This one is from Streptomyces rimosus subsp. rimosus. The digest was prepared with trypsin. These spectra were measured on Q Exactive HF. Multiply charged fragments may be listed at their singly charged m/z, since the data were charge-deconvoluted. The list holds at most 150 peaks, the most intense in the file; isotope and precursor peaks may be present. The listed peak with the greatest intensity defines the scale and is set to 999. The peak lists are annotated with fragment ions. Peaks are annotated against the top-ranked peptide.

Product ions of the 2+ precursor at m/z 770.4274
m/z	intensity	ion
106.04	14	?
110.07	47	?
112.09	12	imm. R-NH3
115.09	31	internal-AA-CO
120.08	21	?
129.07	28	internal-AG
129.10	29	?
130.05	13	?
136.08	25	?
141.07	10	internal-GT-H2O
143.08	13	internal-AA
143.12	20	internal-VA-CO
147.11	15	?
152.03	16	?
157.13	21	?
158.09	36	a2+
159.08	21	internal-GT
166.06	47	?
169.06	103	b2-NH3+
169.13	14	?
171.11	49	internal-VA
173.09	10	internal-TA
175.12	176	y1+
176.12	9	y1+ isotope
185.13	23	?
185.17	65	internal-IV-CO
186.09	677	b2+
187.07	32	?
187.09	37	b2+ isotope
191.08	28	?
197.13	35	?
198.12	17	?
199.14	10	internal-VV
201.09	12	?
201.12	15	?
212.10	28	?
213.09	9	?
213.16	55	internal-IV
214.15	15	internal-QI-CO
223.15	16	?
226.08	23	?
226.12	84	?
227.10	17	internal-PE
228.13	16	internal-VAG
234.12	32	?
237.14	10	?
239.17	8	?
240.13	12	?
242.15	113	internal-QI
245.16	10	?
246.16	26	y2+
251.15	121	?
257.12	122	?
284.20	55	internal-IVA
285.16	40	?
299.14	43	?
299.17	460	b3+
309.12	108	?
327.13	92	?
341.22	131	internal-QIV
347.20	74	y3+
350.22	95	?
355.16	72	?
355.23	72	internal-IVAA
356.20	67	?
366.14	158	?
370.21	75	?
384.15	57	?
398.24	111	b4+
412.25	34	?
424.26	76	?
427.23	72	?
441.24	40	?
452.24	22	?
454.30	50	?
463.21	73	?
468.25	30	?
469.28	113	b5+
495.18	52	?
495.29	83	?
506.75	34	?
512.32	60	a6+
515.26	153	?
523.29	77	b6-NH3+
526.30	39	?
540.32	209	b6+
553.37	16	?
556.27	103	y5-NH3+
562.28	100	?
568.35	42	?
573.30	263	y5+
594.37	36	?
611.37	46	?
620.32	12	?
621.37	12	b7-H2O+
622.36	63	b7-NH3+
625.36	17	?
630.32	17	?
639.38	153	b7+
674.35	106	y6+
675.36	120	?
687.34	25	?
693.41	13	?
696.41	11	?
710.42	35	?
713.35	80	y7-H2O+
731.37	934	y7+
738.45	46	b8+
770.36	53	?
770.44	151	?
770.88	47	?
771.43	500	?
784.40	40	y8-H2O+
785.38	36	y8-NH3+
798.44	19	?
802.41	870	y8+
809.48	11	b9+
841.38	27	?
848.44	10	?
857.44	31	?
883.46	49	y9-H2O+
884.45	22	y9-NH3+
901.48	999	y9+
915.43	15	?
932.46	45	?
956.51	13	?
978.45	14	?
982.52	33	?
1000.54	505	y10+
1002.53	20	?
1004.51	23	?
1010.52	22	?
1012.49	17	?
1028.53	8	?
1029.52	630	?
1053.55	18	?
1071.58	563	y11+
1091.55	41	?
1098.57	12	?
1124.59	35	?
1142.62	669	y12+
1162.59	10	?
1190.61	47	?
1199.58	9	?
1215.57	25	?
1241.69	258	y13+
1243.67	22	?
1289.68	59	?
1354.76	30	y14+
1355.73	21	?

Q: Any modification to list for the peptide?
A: No, nothing to report.

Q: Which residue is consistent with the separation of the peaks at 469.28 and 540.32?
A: That is a gap of 71.04, so it matches alanine (A) (residue mass 71.04).

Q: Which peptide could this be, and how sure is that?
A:
1. GQIVAAVVAGTPETAR [99%]

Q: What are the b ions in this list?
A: b2, b3, b4, b5, b6, b7, b8 and b9.

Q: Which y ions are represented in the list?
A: y1, y2, y3, y5, y6, y7, y8, y9, y10, y11, y12, y13 and y14.

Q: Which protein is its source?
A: Xanthine dehydrogenase molybdenum-binding subunit (xdhA2, A0ABY3Z7N3), residues 99 to 114.